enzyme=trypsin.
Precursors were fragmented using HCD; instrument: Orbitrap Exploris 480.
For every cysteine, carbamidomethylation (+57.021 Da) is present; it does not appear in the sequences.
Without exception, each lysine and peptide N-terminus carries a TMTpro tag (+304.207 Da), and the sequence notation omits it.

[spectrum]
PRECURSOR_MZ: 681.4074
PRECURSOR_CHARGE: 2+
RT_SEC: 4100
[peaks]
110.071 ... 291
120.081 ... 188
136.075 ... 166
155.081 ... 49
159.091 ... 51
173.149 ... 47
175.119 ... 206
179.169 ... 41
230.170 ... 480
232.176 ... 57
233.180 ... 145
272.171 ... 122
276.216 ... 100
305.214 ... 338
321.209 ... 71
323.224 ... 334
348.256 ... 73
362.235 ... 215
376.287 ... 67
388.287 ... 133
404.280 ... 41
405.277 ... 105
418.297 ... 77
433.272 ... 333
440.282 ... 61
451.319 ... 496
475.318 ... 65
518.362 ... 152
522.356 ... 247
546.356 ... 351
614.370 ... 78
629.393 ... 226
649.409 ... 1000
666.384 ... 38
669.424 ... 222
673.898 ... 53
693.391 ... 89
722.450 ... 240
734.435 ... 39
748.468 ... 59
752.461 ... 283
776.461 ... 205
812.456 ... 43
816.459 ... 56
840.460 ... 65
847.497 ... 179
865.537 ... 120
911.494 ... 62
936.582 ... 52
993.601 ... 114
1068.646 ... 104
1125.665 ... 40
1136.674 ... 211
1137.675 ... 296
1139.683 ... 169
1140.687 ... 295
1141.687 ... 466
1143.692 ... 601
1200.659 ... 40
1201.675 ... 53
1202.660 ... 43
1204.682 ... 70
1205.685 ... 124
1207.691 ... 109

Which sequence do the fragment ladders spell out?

A precursor at m/z 681.4074 with charge 2+ means a neutral mass of 1360.800 Da.

y series from the C-terminal end, starting value H2O + H+ (19.018):
y1 451.319: +432.301 = K(+304.21)
y2 522.356: +71.037 = A
y3 669.424: +147.068 = F
y4 816.459: +147.035 = M(+15.99)
Last y -> MH+ (whole peptide): 545.35 = possibly L/I + Q, after taking off the terminal +304.21

Reading the b ions from the N-terminus, with a proton (1.007) as the start:
b1 362.235: +361.228 = G with the terminal +304.21
b2 433.272: +71.037 = A
b3 546.356: +113.084 = L/I
b4 693.391: +147.035 = M(+15.99)
b5 840.460: +147.069 = F
b6 911.494: +71.034 = A
Subtracting water and the last b ion from MH+: 432.30 = K(+304.21)

We match the spectrum to GALM(+15.99)FAK, calculated mass 1360.803 Da. The steps do not tell L from I, so the letters chosen there are not shown by the ladders.

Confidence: 99%
Peak labels:
immonium F: 120.08
cleaved tag: 305.21
b1+: 362.24
a2+: 405.28
b2+: 433.27
y1+: 451.32
a3+: 518.36
y2+: 522.36
b3+: 546.36
b4-CH4SO+: 629.39
prec-CH4SO++: 649.41
y3+: 669.42
b4+: 693.39
y4-CH4SO+: 752.46
b5-CH4SO+: 776.46
y4+: 816.46
b5+: 840.46
b6-CH4SO+: 847.50
b6+: 911.49
y6-CH4SO+: 936.58